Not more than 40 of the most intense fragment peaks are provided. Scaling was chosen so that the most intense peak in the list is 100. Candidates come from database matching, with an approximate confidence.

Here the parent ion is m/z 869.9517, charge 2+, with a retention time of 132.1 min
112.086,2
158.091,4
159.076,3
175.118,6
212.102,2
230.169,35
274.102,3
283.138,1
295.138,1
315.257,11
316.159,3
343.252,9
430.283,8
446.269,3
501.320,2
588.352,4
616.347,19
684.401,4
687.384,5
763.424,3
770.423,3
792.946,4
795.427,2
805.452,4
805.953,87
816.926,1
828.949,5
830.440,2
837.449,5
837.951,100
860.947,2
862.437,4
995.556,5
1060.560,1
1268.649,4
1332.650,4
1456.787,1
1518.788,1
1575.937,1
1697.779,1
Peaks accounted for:
112.09 imm. R-NH3
158.09 y1-NH3
175.12 y1
230.17 intact tag
315.26 a1
316.16 y3-NH3
343.25 b1
430.28 b2
446.27 y4
501.32 b3
588.35 a4
616.35 b4
687.38 b5
770.42 b6-CH4SO
837.95 precursor-CH4SO 2+
860.95 precursor-H2O 2+
1332.65 y13-CH4SO
First choice: [TMT6plex]-ISADAM[Oxidation]M[Oxidation]QALLGTR
ID confidence: 99%
PTMs: a TMT 6/10/11-plex tag on the N-terminus, oxidation on M6 and oxidation on M7 | Molecular formula: C69[13C]4H128N19[15N]O24S2 | Calculated mass: 1737.8956 Da | Error: -3.9 ppm | Share of listed intensity explained: 60% | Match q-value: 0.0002 | Residues whose order the peaks leave open: M6-L10, L11-T13

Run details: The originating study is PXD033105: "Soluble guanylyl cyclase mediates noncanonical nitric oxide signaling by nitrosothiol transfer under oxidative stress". Species listed for the study: Mus musculus and Rattus norvegicus. The study asks how soluble guanylyl cyclase (GC1) alpha subunit transfers nitrosothiols to other proteins (transnitrosation) under oxidative stress, including to oxidized thioredoxin 1 and RhoA. Cysteine S-nitrosation targets were identified by TMT-labelled quantitative proteomics with biotin-switch enrichment of modified peptides. Digestion was done with trypsin. The peptides were measured on Q Exactive HF.